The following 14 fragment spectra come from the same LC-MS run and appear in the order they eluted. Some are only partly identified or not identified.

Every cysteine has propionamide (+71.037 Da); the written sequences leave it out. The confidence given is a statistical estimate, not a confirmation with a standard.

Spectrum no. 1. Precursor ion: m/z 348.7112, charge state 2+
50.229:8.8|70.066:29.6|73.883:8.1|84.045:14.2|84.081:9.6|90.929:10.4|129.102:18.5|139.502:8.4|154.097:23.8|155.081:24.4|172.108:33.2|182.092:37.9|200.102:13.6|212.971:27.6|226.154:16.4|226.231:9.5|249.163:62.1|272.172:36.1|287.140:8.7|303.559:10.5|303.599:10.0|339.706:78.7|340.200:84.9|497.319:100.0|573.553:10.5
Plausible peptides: no peptide assigned

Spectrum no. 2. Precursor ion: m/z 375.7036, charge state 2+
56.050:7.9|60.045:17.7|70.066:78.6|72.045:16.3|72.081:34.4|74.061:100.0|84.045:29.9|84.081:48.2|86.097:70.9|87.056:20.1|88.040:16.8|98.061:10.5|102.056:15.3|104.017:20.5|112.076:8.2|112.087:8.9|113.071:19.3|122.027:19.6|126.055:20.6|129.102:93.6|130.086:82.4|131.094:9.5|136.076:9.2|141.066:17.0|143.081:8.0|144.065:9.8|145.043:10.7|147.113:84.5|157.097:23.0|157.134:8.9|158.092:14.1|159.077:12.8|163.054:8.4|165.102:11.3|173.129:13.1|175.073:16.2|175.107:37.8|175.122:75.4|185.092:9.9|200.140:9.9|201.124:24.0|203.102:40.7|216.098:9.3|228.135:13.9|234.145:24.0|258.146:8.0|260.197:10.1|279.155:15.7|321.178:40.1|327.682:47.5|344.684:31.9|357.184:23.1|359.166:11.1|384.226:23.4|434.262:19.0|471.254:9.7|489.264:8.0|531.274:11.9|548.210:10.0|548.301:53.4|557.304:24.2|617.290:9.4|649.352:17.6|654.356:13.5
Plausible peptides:
1) TTNLSSK - 0.95
Mods: none
Molecular formula: C30H55N9O13
Matched intensity: 47%
Peak labels: a1+ = 74.061, y1-H2O+ = 129.102, y1+ = 147.113, y1-NH3+ = 130.086, immonium L/I = 86.097, y5+ = 548.301, immonium K-NH3 = 84.081, b2+ = 203.102, y3+ = 321.178, a2+ = 175.107, y2+ = 234.145, immonium N = 87.056, y4+ = 434.262, immonium S = 60.045, y6+ = 649.352, y5-NH3+ = 531.274, b2-H2O+ = 185.092

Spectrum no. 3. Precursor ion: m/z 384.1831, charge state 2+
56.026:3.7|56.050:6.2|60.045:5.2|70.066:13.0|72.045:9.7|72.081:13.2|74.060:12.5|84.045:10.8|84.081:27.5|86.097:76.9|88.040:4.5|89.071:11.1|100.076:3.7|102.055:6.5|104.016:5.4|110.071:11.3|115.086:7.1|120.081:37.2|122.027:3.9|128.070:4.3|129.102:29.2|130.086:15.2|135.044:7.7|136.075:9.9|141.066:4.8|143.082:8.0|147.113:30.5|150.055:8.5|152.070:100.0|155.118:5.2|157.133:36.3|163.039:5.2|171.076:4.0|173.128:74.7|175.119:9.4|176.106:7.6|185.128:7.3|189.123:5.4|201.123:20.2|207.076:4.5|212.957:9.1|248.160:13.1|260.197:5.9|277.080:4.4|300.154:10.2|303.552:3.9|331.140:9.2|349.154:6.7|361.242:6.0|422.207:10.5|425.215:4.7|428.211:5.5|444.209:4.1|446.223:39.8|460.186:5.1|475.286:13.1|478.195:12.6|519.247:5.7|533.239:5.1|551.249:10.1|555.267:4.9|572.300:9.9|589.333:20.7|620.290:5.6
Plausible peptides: unassigned

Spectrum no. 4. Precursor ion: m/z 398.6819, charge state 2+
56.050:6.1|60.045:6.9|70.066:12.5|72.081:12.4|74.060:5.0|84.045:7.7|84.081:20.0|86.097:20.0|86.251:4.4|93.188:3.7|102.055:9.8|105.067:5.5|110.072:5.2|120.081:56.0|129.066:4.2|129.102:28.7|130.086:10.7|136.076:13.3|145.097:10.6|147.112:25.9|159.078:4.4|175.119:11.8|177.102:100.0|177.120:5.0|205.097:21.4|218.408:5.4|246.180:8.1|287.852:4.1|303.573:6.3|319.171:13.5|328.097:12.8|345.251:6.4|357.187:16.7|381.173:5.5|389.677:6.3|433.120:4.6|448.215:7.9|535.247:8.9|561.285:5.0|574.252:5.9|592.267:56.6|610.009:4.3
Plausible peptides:
1) GFGSEGSR - 0.85
Mods: none
Molecular formula: C32H49N11O13
Matched intensity: 53%
Peak labels: a2+ = 177.102, y6+ = 592.267, immonium F = 120.081, b2+ = 205.097, y3+ = 319.171, y1+ = 175.119, immonium E = 102.055, y5+ = 535.247, y4+ = 448.215, immonium E-H2O = 84.045, immonium S = 60.045, p-H2O++ = 389.677, y6-H2O+ = 574.252

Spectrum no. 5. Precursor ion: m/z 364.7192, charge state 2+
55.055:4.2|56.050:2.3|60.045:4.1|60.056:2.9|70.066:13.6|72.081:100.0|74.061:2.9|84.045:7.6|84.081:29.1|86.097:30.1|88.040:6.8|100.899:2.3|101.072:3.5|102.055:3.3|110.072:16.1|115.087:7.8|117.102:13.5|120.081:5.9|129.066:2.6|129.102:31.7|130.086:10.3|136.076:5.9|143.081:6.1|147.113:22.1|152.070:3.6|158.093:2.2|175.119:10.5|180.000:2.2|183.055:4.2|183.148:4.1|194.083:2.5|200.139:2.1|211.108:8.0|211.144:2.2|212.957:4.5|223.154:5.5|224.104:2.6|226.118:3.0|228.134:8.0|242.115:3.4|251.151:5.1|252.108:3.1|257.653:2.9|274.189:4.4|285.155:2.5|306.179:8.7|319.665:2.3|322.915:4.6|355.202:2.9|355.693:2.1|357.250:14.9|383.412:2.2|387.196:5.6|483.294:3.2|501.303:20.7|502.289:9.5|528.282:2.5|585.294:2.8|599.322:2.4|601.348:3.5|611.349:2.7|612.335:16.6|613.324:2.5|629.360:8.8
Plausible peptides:
1) VQGSPLK - 0.75
Peak labels: immonium V = 72.081, y1-H2O+ = 129.102, immonium L/I = 86.097, immonium K-NH3 = 84.081, y1+ = 147.113, y5+ = 501.303, y6-NH3+ = 612.335, y3+ = 357.250, immonium P = 70.066, y1-NH3+ = 130.086, y6+ = 629.360, y6-H2O++ = 306.179, b2-NH3+ = 211.108, b2+ = 228.134, immonium Q-NH3 = 84.045, y5++ = 251.151, int PL-CO = 183.148, immonium S = 60.045, immonium Q = 101.072, int GSP = 242.115, y5-H2O+ = 483.294, y6-H2O+ = 611.349, int GSP-H2O = 224.104, b3+ = 285.155, int PL = 211.144, a2+ = 200.139

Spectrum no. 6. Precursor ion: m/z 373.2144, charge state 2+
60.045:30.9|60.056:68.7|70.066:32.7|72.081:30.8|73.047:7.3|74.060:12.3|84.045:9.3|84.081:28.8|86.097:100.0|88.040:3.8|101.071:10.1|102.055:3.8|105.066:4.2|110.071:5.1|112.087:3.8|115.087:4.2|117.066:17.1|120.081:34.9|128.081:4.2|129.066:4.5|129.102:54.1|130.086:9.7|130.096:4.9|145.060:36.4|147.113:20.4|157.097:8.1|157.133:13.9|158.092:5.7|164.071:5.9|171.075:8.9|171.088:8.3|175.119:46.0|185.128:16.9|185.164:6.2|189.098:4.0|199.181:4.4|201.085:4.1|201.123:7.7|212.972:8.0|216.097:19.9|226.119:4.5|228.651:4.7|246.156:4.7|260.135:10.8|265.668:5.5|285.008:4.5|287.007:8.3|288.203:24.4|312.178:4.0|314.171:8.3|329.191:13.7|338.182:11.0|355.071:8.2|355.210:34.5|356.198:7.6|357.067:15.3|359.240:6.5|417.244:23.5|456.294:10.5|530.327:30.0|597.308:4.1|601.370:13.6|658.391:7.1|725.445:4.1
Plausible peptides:
1) SGAAPSKK - 0.55
Peak labels: y1-H2O+ = 129.102, b2+ = 145.060, immonium P = 70.066, a1+ = 60.045, y5+ = 530.327, immonium K-NH3 = 84.081, y1+ = 147.113, b3+ = 216.097, a2+ = 117.066, y6+ = 601.370, y1-NH3+ = 130.086, y7+ = 658.391, y5++ = 265.668

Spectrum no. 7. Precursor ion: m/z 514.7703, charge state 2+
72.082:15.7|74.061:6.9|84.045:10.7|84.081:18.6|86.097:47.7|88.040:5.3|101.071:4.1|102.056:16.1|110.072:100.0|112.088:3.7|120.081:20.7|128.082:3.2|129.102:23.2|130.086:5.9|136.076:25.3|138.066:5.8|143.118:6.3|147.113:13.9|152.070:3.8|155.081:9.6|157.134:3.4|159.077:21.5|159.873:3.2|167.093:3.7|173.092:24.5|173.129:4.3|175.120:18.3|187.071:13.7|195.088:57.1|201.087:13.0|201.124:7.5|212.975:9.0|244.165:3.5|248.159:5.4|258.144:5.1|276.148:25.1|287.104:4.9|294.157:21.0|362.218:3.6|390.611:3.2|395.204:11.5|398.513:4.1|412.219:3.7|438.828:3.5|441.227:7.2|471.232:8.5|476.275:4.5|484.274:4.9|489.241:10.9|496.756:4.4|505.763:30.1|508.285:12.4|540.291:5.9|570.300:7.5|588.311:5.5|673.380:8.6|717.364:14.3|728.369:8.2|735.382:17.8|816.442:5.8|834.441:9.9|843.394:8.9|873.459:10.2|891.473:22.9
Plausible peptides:
1) HGFSWAVPK - 0.50
Peak labels: immonium H = 110.072, b2+ = 195.088, p-H2O++ = 505.763, y1-H2O+ = 129.102, y8+ = 891.473, immonium F = 120.081, immonium K-NH3 = 84.081, immonium V = 72.082, y1+ = 147.113, y8-H2O+ = 873.459, y7+ = 834.441, y1-NH3+ = 130.086, y7-H2O+ = 816.442, a2+ = 167.093, y2+ = 244.165
Probably co-isolated: DADGYIYGR (2+), giving y1+ = 175.120, b2+ = 187.071, y3+ = 395.204, y4+ = 508.285, y6+ = 728.369, y7+ = 843.394

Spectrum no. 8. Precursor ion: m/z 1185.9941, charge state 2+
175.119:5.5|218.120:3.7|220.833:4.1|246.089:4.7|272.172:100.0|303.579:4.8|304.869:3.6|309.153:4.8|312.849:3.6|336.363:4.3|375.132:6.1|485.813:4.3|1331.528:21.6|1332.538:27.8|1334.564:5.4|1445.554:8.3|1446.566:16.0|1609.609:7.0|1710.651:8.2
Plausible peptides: not identified

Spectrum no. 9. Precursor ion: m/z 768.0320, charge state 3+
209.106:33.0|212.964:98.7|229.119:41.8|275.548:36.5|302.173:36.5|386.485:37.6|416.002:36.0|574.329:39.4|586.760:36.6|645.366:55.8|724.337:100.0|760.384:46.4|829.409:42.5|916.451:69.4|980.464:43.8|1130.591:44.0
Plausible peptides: no peptide assigned

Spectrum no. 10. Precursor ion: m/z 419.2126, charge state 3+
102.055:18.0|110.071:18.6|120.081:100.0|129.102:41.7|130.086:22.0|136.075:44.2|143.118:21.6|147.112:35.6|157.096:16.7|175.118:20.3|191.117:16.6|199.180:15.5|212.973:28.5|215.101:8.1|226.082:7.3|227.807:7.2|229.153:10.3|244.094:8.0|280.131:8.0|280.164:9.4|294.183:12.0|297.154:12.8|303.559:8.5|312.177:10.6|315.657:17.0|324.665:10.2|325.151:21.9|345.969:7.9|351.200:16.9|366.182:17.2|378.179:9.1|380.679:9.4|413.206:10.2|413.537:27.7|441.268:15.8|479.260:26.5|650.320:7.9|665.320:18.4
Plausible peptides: no confident match

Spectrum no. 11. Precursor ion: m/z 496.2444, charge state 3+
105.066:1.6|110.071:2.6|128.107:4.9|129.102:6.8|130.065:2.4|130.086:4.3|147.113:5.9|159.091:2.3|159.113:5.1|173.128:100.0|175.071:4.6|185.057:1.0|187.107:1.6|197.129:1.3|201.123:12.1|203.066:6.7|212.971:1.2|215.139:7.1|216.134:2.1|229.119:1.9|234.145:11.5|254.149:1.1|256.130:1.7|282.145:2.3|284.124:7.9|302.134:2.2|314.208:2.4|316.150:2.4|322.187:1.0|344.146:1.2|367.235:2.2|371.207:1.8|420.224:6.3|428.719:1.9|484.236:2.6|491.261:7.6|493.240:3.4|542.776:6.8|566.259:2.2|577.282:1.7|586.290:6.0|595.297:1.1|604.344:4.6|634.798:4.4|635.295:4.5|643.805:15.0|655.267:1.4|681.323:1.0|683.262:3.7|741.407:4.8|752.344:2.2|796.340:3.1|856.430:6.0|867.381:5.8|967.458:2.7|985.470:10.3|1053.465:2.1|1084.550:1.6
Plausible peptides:
1) LTCLECMRTFK - 0.70
Peak labels: y7+ = 985.470, b2+ = 215.139, y1-H2O+ = 129.102, y6+ = 856.430, y1+ = 147.113, y1-NH3+ = 130.086, y7++ = 493.240, y7-H2O+ = 967.458, y7-H2O++ = 484.236, y6++ = 428.719, b2-H2O+ = 197.129

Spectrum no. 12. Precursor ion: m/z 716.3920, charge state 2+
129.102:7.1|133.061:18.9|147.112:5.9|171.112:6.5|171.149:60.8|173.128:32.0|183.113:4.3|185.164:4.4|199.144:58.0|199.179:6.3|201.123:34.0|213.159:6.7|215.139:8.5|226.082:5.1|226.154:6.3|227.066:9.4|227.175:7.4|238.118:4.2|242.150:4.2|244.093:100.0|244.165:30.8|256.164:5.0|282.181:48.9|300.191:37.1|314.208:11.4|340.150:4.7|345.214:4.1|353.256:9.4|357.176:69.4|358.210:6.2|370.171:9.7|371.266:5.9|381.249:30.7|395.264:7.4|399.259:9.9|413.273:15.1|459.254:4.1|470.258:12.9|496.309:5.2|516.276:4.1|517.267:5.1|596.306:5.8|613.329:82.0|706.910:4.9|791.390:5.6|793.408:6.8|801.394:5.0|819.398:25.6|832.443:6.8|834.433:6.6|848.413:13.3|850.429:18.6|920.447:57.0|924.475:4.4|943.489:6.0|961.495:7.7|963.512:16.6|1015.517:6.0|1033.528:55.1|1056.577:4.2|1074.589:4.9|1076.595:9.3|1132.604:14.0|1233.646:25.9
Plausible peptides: unassigned

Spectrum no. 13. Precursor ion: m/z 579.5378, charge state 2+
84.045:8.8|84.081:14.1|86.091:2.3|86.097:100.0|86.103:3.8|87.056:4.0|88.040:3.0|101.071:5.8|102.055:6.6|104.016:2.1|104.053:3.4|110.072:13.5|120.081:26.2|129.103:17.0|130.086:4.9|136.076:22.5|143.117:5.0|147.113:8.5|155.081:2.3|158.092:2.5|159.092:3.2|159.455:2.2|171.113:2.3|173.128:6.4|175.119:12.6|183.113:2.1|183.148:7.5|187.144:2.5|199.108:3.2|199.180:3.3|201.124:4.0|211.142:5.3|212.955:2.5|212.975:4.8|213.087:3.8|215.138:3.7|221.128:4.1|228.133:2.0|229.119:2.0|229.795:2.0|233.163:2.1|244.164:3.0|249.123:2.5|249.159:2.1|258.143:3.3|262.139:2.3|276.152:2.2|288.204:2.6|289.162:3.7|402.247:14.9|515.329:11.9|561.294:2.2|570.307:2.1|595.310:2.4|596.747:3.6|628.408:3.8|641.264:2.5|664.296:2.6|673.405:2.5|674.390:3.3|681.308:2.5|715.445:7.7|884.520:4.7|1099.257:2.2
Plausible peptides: no reliable match

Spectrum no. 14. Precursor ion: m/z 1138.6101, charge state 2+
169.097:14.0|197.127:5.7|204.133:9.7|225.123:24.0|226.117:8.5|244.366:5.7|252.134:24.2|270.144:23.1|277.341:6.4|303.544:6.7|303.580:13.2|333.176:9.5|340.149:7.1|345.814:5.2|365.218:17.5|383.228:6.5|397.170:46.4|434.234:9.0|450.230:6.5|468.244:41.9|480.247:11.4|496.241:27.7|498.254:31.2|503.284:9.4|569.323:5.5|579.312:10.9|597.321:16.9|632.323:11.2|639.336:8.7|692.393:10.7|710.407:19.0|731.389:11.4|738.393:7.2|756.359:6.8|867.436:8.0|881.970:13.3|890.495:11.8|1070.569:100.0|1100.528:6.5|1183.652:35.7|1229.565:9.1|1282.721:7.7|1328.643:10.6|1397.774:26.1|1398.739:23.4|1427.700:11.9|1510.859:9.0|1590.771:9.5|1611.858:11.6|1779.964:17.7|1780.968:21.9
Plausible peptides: none found

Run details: Organism: Bos taurus. The protease here was trypsin. For these measurements the instrument was Q Exactive HF.